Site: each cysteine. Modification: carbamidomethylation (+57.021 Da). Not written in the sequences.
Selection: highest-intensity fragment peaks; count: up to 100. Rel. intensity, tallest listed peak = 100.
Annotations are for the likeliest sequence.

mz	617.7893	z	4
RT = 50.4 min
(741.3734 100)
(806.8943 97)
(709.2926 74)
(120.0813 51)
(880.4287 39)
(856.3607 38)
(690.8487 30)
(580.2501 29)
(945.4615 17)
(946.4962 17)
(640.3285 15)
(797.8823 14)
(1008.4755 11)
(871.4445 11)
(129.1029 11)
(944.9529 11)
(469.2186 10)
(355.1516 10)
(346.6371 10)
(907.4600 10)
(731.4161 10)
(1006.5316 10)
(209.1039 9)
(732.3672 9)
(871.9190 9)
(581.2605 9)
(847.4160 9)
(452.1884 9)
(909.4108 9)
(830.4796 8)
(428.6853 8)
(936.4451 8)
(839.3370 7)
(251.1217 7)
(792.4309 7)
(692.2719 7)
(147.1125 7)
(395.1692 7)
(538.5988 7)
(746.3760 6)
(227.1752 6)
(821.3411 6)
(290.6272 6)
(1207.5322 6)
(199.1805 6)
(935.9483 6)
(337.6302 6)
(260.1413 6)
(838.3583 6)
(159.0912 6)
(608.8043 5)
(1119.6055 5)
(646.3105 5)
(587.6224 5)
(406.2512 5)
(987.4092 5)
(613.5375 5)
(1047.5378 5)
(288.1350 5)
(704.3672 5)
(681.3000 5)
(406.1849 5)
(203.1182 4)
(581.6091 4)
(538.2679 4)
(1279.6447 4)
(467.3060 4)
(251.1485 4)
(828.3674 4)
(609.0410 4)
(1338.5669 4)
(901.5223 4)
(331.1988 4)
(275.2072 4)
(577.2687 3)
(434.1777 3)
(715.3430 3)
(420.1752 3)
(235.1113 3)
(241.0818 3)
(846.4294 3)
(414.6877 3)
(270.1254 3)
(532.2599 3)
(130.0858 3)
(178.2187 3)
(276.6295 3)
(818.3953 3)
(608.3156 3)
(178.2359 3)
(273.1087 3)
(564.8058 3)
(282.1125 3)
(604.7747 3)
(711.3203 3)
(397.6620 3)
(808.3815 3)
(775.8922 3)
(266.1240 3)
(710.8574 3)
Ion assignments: 147.1125 is y1 +K; 275.2072 is y2 +K; 406.2512 is y3 +M; 792.4309 is y6 +KEE; 907.4600 is y7 +D; 1006.5316 is y8 +V; 1119.6055 is y9 +L; 1279.6447 is y10 +C; 640.3285 is y10^2; 690.8487 is y11^2 +T; 741.3734 is y12^2 +T; 806.8943 is y13^2 +M; 538.2679 is y13^3; 880.4287 is y14^2 +F; 944.9529 is y15^2 +E; 209.1039 is b2 +AH; 266.1240 is b3 +G; 395.1692 is b4 +E; 452.1884 is b5 +G; 580.2501 is b6 +Q; 290.6272 is b6^2; 709.2926 is b7 +E; 355.1516 is b7^2; 856.3607 is b8 +F; 428.6853 is b8^2; 987.4092 is b9 +M; 129.1029 is y1-18; 130.0858 is y1-17; 732.3672 is y12-18^2; 797.8823 is y13-18^2; 871.9190 is y14-17^2; 935.9483 is y15-18^2; 936.4451 is y15-17^2; 434.1777 is b5-18; 282.1125 is b6-17^2; 692.2719 is b7-17; 346.6371 is b7-17^2; 838.3583 is b8-18; 839.3370 is b8-17; 420.1752 is b8-17^2; 681.3000 is a7; 828.3674 is a8; 613.5375 is precursor-17^4; 120.0813 is Imm-F; 538.5988 is y13^3 M+1; 945.4615 is y15^2 M+1
Peptide: AHGEGQEFMTTCLVDKEEMKK, probability 99%
Chemical formula: C103H166N28O36S3 | Calculated monoisotopic mass: 2467.1182 Da | Share of listed intensity explained: 73% | Cleavages seen: 17 of 20 | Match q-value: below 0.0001 | Measured neutral mass: 2467.128 Da | Order not fixed by the main ion series: A1-H2, K16-E18

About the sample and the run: Digestion: trypsin. Measured on Orbitrap Fusion Lumos (HCD).